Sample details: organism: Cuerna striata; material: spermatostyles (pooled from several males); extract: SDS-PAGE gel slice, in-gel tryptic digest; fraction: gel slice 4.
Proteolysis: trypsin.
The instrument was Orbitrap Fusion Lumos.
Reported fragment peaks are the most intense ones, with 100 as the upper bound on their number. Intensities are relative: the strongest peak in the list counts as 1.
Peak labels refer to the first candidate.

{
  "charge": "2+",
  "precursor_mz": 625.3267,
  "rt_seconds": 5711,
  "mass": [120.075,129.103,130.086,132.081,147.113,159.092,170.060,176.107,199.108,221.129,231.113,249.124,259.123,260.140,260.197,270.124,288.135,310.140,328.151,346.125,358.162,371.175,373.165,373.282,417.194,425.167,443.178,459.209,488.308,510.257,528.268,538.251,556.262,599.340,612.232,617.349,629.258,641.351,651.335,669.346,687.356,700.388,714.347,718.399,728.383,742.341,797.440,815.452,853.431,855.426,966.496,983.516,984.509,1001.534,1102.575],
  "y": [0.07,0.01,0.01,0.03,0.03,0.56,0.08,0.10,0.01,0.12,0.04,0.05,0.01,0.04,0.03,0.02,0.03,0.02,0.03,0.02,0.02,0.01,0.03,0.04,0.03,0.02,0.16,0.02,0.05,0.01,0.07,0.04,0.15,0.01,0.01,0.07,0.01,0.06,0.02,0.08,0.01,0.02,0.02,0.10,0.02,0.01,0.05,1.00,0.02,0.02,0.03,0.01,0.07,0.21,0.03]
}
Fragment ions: y1-H2O at 129.103 | y1-NH3 at 130.086 | y1 at 147.113 | imm. W at 159.092 | int. PT at 199.108 | a2 at 221.129 | b2-H2O at 231.113 | b2 at 249.124 | int. TW-CO at 260.140 | y2 at 260.197 | int. TW-H2O at 270.124 | int. TW at 288.135 | int. PTE-H2O at 310.140 | int. PTE at 328.151 | int. TED at 346.125 | int. EDL at 358.162 | y3 at 373.282 | b3-H2O at 417.194 | int. PTED at 443.178 | int. TEDL at 459.209 | y4 at 488.308 | int. PTEDL at 556.262 | y5-H2O at 599.340 | y5 at 617.349 | int. PTEDLL at 669.346 | y6-H2O at 700.388 | y6 at 718.399 | y7-H2O at 797.440 | y7 at 815.452 | y8-H2O at 983.516 | y8-NH3 at 984.509 | y8 at 1001.534 | y9 at 1102.575
Peptide candidates:
1. FTWPTEDLLK, confident
Calculated mass: 1248.6390 Da
Matched intensity: 82%
Backbone bonds with an ion: 9 of 9
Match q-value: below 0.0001
From protein: Nucleoside diphosphate kinase (g.6984, A0A1B6FKS2)
Position in protein: 57-66
Observed mass: 1248.639 Da
Order taken from the database: none